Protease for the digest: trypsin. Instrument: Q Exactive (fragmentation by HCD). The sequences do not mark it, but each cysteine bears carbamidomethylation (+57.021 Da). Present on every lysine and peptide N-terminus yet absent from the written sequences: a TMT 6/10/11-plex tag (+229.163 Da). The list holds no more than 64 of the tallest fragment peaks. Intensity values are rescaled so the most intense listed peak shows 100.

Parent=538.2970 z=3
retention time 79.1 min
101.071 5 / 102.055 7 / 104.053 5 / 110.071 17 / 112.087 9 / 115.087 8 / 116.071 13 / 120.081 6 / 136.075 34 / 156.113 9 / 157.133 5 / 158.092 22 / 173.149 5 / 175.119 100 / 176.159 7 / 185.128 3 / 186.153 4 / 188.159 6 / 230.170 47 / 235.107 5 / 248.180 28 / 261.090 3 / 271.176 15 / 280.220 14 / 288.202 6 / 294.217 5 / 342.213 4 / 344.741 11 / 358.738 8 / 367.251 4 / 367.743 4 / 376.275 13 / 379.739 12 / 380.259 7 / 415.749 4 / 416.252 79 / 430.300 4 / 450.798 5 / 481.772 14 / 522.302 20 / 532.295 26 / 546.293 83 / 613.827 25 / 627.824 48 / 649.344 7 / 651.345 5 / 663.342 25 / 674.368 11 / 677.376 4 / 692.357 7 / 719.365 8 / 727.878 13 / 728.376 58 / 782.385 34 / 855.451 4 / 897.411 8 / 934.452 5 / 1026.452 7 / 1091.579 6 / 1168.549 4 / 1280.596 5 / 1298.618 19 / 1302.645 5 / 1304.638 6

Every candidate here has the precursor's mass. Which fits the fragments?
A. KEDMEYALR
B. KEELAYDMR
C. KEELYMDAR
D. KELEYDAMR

It's A: KEDMEYALR. Number of matched b and y ions: 15 for A, 5 for B, 5 for C and 5 for D.

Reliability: very high
Assigned peaks: 175.119 [y_1] | 288.202 [y_2] | 522.302 [y_4] | 651.345 [y_5] | 782.385 [y_6] | 897.411 [y_7] | 1026.452 [y_8] | 294.217 [b_1 2+] | 358.738 [b_2 2+] | 416.252 [b_3 2+] | 481.772 [b_4 2+] | 1091.579 [b_5] | 546.293 [b_5 2+] | 627.824 [b_6 2+] | 663.342 [b_7 2+] | 158.092 [y_1-NH3] | 271.176 [y_2-NH3] | 342.213 [y_3-NH3] | 532.295 [parent-H2O 3+] | 157.133 [internal AL-CO] | 185.128 [internal AL] | 235.107 [internal YA] | 261.090 [internal ME] | 102.055 [Imm-E] | 104.053 [Imm-M] | 112.087 [Imm-R-NH3] | 136.075 [Imm-Y] | 230.170 [whole tag]